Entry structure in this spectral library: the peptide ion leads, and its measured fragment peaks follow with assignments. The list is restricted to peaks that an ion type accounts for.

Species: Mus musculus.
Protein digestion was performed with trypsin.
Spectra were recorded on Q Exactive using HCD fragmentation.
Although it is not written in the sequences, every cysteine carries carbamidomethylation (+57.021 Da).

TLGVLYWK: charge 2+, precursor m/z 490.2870
(130.0862 10.0) y1-NH3+
(136.0758 12.7) imm. Y
(143.1183 15.6) internal LG-CO
(147.1132 16.7) y1+
(159.0918 8.3) imm. W
(171.1128 6.6) internal LG
(187.1445 100.0) a2+
(197.1286 5.6) b2-H2O+
(215.1402 13.3) b2+
(244.1650 13.2) a3+
(270.1825 15.2) internal LGV
(272.1613 2.9) b3+
(316.1658 3.1) y2-NH3+
(322.1546 3.4) internal YW-CO
(333.1933 20.0) y2+
(350.1503 3.8) internal YW
(433.2493 2.9) internal GVLY
(496.2579 6.7) y3+
(591.3308 3.1) y4-H2O+
(609.3409 9.3) y4+
(765.4308 31.9) y6+
Estimated confidence: 99%

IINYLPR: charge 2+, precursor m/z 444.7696
(136.0756 1.9) imm. Y
(175.1185 3.8) y1+
(199.1805 45.0) a2+
(227.1754 8.3) b2+
(228.1341 2.2) internal IN
(250.1189 1.7) internal NY-CO
(255.1457 11.5) y2-NH3+
(272.1720 10.2) y2+
(278.1135 3.4) internal NY
(341.2197 2.1) b3+
(368.2286 1.2) y3-NH3+
(385.2555 6.9) y3+
(391.1974 3.7) internal INY
(548.3179 15.3) y4+
(645.3364 8.3) y5-NH3+
(662.3618 100.0) y5+
(758.4176 2.1) y6-NH3+
(775.4461 20.0) y6+
Estimated confidence: 99%

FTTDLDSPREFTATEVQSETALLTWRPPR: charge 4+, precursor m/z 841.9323
(159.0919 7.0) imm. W
(175.1196 6.5) y1+
(185.0923 4.6) internal SP
(185.1290 4.5) internal AL
(201.1235 6.4) internal DL-CO
(217.0826 9.6) internal TD
(221.1291 100.0) a2+
(228.1346 6.4) internal VQ
(229.1192 5.6) internal DL
(231.1151 31.7) b2-H2O+
(249.1241 45.1) b2+
(282.1090 3.7) internal DSP-H2O
(300.1202 5.6) internal DSP
(318.1309 9.5) internal TTD
(330.1684 4.3) internal TDL
(332.1626 14.8) b3-H2O+
(369.2258 24.8) y3+
(431.2166 4.4) internal TTDL
(445.1940 5.3) internal TDLD
(447.1859 5.2) b4-H2O+
(465.1999 15.2) b4+
(560.2742 4.9) b5-H2O+
(605.8570 18.7) y10++
(670.3855 5.3) y11++
(693.3051 3.8) b6+
(713.8958 34.1) y12++
(732.3439 3.8) b13-H2O++
(762.3444 4.9) b7-H2O+
(768.9261 3.7) y13-H2O++
(769.4179 14.8) y13-NH3++
(777.9275 37.6) y13++
(795.4351 6.5) y6-NH3+
(812.4658 5.3) y6+
(827.4617 31.9) y14++
(862.4581 5.0) y22+++
(891.4768 17.2) y23+++
(908.5121 5.0) y7-NH3+
(929.8138 18.4) y24+++
(942.5040 11.1) y16++
(943.0110 14.6) y16++ isotope
(967.5167 14.5) y25+++
(978.0241 7.9) y17++
(1005.8540 14.6) y26+++
(1039.5316 48.6) y27+++
(1073.2131 13.6) y28+++
(1162.5470 4.1) b10+
(1464.6808 3.8) b13-NH3+
(1481.6915 6.2) b13+
Estimated confidence: 99%